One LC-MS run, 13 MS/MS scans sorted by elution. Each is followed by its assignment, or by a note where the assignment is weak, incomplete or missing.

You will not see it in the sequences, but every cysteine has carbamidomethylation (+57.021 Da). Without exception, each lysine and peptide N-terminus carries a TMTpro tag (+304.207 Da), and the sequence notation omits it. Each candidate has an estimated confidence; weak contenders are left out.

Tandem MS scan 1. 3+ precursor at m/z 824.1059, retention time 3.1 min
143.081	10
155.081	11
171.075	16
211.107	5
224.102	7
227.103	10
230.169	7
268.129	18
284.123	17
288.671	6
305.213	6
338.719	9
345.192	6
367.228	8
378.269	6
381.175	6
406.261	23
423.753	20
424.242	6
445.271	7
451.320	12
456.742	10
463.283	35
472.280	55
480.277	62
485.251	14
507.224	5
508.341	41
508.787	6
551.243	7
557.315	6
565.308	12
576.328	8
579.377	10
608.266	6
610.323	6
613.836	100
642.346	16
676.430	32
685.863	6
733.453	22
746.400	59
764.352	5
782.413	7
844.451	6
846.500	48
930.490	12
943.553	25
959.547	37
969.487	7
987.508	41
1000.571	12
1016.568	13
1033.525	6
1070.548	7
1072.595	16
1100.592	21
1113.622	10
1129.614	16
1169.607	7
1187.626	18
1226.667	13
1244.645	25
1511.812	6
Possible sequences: {"TGP(+15.99)P(+15.99)GPSGISGPP(+15.99)GP(+15.99)P(+15.99)GPAGK": "favoured, 65%", "TGP(+15.99)P(+15.99)GPSGISGP(+15.99)P(+15.99)GPP(+15.99)GPAGK": "outside chance, 5%", "other": "outside chance, 30%"}
Peak identities for the first candidate:
451.320  y1
508.341  y2
579.377  y3
676.430  y4
338.719  y4^2+
733.453  y5
367.228  y5^2+
846.500  y6
423.753  y6^2+
959.547  y7
480.277  y7^2+
1016.568  y8
508.787  y8^2+
1129.614  y9
565.308  y9^2+
1226.667  y10
613.836  y10^2+
642.346  y11^2+
685.863  y12^2+
406.261  b1
463.283  b2
576.328  b3
746.400  b5
930.490  b7
987.508  b8
1100.592  b9
1187.626  b10
1244.645  b11
445.271  b2-18
969.487  b8-18
1169.607  b10-18
378.269  a1
1072.595  a9
143.081  int. GP(+15.99)-28
155.081  int. GP
171.075  int. GP(+15.99)
211.107  int. PP(+15.99)
227.103  int. P(+15.99)P(+15.99)
268.129  int. P(+15.99)GP
284.123  int. GP(+15.99)P(+15.99)
381.175  int. P(+15.99)P(+15.99)GP
551.243  int. PP(+15.99)GP(+15.99)P(+15.99)G
305.213  tag ion

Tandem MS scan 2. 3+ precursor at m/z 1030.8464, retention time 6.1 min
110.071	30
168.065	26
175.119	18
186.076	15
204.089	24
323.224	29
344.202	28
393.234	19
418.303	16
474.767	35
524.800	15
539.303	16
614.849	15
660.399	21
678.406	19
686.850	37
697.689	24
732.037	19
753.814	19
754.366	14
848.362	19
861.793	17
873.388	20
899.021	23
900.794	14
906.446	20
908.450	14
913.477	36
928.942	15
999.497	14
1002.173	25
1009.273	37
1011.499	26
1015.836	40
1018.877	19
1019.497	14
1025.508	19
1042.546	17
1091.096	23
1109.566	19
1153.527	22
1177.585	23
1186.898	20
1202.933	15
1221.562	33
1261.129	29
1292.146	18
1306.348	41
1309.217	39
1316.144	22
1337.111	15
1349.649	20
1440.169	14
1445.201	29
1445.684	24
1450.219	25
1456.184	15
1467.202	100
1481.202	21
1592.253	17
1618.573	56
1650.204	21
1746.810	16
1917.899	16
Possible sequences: {"LMVHYQPVAGSDDWGSTPTEQGRPR selected as M+2": "uncertain, 50%", "ISSPMHPSAGGQRGGFGSPGGGSGGMSRGR": "outside chance, 15%", "other": "outside chance, 35%"}
Peak identities for the first candidate:
175.119  y1
873.388  y16^2+
418.303  b1
393.234  b4^2+
474.767  b5^2+
110.071  imm. H

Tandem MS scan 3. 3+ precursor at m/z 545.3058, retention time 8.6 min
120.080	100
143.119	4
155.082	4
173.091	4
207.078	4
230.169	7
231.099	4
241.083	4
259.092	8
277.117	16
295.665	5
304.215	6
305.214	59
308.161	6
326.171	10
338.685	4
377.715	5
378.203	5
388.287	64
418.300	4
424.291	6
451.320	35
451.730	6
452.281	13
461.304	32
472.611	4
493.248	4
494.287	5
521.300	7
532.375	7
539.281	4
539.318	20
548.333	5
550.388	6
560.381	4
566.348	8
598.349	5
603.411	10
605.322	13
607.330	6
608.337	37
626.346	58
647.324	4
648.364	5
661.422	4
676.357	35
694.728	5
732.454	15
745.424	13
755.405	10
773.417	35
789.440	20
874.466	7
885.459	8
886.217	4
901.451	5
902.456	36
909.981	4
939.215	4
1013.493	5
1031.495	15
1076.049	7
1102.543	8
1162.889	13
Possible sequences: unknown

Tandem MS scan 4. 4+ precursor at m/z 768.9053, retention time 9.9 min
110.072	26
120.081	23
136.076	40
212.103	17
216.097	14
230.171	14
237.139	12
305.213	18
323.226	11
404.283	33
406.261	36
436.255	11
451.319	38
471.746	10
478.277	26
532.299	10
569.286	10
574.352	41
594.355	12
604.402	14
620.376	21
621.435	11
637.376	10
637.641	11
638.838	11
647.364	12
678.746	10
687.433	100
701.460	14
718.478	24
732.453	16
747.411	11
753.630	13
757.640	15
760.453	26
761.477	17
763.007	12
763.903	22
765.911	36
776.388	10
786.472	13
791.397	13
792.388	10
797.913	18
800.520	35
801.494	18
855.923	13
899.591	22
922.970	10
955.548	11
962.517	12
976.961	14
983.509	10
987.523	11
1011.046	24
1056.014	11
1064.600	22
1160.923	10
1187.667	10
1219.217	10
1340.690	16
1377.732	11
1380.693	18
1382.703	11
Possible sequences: {"TPALIVYGDQDPM(+15.99)GQTSFEHLK selected as M+1": "favoured, 75%", "TPALIVYGDQDP(+15.99)MGQTSFEHLK selected as M+1": "outside chance, 25%"}
Peak identities for the first candidate:
451.319  y1
701.460  y3
1064.600  y6
647.364  y8^2+
797.913  y11^2+
976.961  y14^2+
406.261  b1
574.352  b3
687.433  b4
800.520  b5
899.591  b6
638.838  y8-17^2+
765.911  y11-64^2+
110.072  imm. H
120.081  imm. F
136.076  imm. Y
305.213  tag ion

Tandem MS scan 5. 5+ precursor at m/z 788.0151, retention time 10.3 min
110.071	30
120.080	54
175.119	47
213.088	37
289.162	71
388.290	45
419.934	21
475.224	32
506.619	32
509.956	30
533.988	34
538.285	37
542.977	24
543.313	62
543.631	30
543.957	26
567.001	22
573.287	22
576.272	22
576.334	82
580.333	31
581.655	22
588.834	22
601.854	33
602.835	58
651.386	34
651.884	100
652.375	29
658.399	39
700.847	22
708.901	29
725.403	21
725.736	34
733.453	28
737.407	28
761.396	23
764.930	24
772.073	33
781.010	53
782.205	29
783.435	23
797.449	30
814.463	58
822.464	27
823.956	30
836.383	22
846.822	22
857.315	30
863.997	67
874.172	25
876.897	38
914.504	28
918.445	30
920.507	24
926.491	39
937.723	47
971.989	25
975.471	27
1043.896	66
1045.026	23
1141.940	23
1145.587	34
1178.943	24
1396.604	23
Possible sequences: {"TESTFKNTEISFKLGQEFEETTADNR selected as M+1": "probable, 90%"}
Peak identities:
175.119  y1
289.162  y2
475.224  y4
576.272  y5
1396.604  y12
1045.026  y15^2+
651.884  b6^2+
708.901  b7^2+
823.956  b9^2+
1043.896  b19^3+
120.080  imm. F

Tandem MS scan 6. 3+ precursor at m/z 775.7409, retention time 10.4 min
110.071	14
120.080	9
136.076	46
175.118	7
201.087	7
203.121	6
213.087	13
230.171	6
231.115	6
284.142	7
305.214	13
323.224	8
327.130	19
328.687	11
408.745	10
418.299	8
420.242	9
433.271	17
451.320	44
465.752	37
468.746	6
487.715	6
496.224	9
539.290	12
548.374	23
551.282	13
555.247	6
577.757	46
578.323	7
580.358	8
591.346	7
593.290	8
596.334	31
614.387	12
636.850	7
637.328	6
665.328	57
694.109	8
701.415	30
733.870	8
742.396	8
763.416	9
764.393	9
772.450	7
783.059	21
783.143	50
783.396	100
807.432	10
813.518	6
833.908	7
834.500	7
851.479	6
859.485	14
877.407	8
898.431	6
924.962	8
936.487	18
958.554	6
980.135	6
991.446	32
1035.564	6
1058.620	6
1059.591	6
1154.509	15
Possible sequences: {"DMNPDNYLVVSASYK selected as M+1": "secure, 99%"}
Peak identities:
451.320  y1
614.387  y2
701.415  y3
772.450  y4
859.485  y5
958.554  y6
420.242  b1
551.282  b2
665.328  b3
877.407  b5
991.446  b6
1154.509  b7
637.328  a3
327.130  int. NPD
136.076  imm. Y
305.214  tag ion

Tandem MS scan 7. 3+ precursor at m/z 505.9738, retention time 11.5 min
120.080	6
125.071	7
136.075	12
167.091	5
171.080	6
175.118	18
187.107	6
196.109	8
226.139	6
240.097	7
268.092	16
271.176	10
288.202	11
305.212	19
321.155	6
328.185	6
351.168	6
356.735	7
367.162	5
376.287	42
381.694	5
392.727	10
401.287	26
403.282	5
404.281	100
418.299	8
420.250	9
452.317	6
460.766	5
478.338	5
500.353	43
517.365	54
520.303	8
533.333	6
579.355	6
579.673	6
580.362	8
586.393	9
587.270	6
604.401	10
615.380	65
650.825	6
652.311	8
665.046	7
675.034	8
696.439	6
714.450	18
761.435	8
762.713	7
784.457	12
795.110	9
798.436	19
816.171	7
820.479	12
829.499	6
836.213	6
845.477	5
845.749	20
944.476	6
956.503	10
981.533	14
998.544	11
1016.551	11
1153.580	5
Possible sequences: {"VLST(-18.01)DVDVILR": "uncertain, 45%", "VLSTD(-18.01)VDVILR": "outside chance, 30%", "VLS(-18.01)TDVDVILR": "outside chance, 10%"}
Peak identities for the first candidate:
175.118  y1
288.202  y2
401.287  y3
500.353  y4
615.380  y5
714.450  y6
404.281  b1
517.365  b2
604.401  b3
1016.551  b7
271.176  y2-17
696.439  y6-18
981.533  y9-18
784.457  b5-18
998.544  b7-18
376.287  a1
328.185  int. DVI
305.212  tag ion

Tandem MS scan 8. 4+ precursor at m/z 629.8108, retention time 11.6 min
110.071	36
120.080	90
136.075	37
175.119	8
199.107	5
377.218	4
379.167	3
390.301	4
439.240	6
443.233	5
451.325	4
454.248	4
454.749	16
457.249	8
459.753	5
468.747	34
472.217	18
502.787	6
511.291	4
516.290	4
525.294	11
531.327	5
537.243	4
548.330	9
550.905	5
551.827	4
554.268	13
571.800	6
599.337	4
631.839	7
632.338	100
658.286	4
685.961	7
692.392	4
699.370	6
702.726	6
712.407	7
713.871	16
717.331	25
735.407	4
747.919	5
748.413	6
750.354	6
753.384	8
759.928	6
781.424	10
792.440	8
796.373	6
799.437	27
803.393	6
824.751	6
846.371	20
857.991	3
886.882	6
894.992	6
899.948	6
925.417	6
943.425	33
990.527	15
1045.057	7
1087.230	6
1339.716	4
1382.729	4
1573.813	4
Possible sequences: {"IMYSHLVDYFPEYD(-18.01)GPQR": "probable, 85%", "other": "outside chance, 15%"}
Peak identities:
175.119  y1
457.249  y4
554.268  y5
717.331  y6
846.371  y7
943.425  y8
472.217  y8^2+
712.407  b3
799.437  b4
468.747  b5^2+
525.294  b6^2+
632.338  b8^2+
713.871  b9^2+
1573.813  b10
439.240  y4-18
537.243  y5-17
925.417  y8-18
531.327  b2-18
781.424  b4-18
459.753  b5-18^2+
516.290  b6-18^2+
390.301  a1
110.071  imm. H
120.080  imm. F
136.075  imm. Y

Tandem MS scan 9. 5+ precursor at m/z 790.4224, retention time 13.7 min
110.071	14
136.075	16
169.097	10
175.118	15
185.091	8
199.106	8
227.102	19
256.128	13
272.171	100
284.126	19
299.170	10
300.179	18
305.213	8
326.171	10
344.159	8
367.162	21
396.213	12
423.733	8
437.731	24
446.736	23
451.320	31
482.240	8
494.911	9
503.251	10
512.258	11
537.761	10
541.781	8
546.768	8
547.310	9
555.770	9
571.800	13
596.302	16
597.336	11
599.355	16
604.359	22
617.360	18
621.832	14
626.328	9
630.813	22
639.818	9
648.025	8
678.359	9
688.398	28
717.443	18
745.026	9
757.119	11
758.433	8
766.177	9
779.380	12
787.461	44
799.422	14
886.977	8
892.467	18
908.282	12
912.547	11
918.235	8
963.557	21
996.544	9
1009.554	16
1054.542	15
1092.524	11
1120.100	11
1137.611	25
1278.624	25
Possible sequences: {"PQSAVPADTAAAPEVGPVLRPLYMDVQATTPLDPR": "uncertain, 60%", "other": "uncertain, 40%"}
Peak identities:
175.118  y1
272.171  y2
597.336  y5
299.170  y5^2+
799.422  y7
1120.100  y20^2+
1054.542  y30^3+
617.360  b3
688.398  b4
787.461  b5
599.355  b3-18
326.171  int. PEV
136.075  imm. Y
305.213  tag ion

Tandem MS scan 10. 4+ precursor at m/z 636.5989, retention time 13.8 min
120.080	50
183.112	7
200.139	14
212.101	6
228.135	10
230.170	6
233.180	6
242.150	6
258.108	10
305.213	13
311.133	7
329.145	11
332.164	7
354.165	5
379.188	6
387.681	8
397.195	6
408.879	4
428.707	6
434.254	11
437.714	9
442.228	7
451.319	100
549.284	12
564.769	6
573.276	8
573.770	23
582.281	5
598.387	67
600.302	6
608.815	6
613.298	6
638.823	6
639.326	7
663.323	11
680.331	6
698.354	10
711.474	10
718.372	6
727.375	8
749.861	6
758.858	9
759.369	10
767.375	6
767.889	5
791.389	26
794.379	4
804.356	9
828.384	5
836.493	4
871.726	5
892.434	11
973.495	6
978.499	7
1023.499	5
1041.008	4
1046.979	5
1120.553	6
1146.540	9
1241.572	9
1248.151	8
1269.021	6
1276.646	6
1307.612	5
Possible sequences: {"EDNQTN(+0.98)RLQEALNLFK selected as M+1": "probable, 90%"}
Peak identities:
451.319  y1
598.387  y2
711.474  y3
434.254  b1
549.284  b2
663.323  b3
791.389  b4
892.434  b5
582.281  b7^2+
1276.646  b8
638.823  b8^2+
767.375  b10^2+
1146.540  b7-17
573.276  b7-18^2+
573.770  b7-17^2+
758.858  b10-17^2+
794.379  b11-17^2+
200.139  int. LN-28
228.135  int. LN
242.150  int. LQ
258.108  int. QE
311.133  int. QEA-18
329.145  int. QEA
442.228  int. LQEA
120.080  imm. F
305.213  tag ion
639.326  b8^2+ M+1

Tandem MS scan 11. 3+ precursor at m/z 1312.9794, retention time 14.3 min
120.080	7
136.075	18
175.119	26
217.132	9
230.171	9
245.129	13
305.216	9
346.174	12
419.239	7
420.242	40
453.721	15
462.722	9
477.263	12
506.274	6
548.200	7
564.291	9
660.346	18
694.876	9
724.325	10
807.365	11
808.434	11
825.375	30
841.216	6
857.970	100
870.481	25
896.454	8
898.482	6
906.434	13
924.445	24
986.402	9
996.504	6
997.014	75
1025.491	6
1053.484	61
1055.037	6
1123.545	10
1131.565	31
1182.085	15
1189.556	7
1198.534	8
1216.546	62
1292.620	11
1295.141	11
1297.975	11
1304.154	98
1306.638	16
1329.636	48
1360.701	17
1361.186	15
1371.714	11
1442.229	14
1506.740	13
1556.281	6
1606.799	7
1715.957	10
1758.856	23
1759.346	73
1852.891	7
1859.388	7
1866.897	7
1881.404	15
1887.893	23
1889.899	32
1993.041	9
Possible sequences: {"DGSCTVEYIPFTPGDYDVNITFGGRPIPGSPFR selected as M+1": "secure, 99%"}
Peak identities:
175.119  y1
419.239  y3
506.274  y4
660.346  y6
870.481  y8
694.876  y13^2+
808.434  y15^2+
857.970  y16^2+
1993.041  y18
997.014  y18^2+
1131.565  y21^2+
1182.085  y22^2+
1304.154  y24^2+
1360.701  y25^2+
1442.229  y26^2+
1506.740  y27^2+
1556.281  y28^2+
1606.799  y29^2+
1758.856  y32^2+
420.242  b1
477.263  b2
564.291  b3
724.325  b4
825.375  b5
924.445  b6
1053.484  b7
1216.546  b8
1329.636  b9
1759.346  b30^2+
1881.404  b32^2+
245.129  y4-17^2+
1371.714  y13-17
1295.141  y24-18^2+
807.365  b5-18
906.434  b6-18
1198.534  b8-18
1025.491  a7
1306.638  parent-18^3+
346.174  int. PFT
548.200  int. PGDYD
120.080  imm. F
136.075  imm. Y
305.216  tag ion

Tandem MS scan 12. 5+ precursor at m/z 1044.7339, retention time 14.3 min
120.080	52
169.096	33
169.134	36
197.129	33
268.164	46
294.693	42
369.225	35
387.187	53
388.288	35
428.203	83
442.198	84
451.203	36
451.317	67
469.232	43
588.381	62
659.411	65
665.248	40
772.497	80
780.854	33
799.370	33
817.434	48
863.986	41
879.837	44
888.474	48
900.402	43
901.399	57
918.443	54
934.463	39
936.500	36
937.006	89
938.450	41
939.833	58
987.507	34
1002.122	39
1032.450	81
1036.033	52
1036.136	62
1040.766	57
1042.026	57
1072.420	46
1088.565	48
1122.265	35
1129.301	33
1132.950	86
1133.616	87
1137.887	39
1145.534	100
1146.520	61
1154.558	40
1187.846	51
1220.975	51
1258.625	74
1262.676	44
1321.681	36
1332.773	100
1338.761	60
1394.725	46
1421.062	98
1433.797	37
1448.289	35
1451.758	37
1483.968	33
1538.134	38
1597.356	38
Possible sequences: {"DYCGTMIIDGEEAPVAYTLDDTKPEGNYAAIM(+15.99)GFILAHK selected as M+1": "uncertain, 45%", "DYCGTMIIDGEEAP(+15.99)VAYTLDDTKPEGNYAAIMGFILAHK selected as M+1": "outside chance, 5%", "DYCGTMIIDGEEAPVAYTLDDTKP(+15.99)EGNYAAIMGFILAHK selected as M+1": "outside chance, 5%", "other": "uncertain, 45%"}
Peak identities for the first candidate:
451.317  y1
588.381  y2
294.693  y2^2+
659.411  y3
772.497  y4
1088.565  y24^3+
901.399  b5
1032.450  b6
1145.534  b7
1258.625  b8
1332.773  y9-17
268.164  int. APV
120.080  imm. F

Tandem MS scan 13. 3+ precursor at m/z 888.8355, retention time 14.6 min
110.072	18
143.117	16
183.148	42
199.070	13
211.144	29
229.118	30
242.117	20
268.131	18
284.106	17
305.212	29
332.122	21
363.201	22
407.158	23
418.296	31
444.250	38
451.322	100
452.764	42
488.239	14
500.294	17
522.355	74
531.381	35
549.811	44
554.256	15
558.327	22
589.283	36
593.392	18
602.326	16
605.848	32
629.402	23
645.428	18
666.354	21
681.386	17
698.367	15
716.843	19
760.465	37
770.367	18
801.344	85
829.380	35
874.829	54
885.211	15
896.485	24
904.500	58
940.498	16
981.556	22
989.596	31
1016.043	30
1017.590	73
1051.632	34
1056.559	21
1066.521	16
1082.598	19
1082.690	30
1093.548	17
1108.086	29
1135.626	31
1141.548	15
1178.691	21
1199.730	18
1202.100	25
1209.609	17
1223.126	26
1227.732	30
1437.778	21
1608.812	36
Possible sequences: {"ILNN(+0.98)SGLPITSAIDLEDAAK": "secure, 98%"}
Peak identities:
451.322  y1
522.355  y2
593.392  y3
1437.778  y11
418.296  b1
531.381  b2
645.428  b3
760.465  b4
904.500  b6
1017.590  b7
1227.732  b9
989.596  a7
1199.730  a9
305.212  tag ion

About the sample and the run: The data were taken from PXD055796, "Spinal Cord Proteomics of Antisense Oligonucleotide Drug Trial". Sample organism: Homo sapiens. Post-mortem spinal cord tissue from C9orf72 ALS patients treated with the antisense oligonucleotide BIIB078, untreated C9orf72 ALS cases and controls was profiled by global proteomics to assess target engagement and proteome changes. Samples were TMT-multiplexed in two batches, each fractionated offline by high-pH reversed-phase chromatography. Experimental condition: run type: fraction series; material: spinal cord tissue; extract: high-pH reversed-phase peptide fraction; fraction: 87. Protease used: trypsin. Acquisition details: instrument Orbitrap Astral, fragmentation HCD.